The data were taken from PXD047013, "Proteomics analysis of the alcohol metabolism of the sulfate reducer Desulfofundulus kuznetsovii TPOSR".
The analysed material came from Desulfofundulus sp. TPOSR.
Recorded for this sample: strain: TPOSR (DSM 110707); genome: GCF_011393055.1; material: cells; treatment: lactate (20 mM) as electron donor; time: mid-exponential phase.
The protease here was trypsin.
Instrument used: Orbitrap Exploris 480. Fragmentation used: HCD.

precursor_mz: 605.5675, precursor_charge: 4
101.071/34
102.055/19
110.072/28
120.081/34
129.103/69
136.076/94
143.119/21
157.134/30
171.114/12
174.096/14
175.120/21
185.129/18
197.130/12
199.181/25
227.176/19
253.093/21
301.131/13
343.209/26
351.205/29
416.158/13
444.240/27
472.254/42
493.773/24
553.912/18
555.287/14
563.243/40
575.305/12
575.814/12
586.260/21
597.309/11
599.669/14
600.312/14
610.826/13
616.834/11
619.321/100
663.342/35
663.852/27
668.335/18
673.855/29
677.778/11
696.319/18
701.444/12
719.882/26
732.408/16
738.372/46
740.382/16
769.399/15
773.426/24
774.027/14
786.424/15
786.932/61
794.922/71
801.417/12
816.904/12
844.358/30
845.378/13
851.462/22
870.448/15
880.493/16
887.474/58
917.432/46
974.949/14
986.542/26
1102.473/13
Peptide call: unknown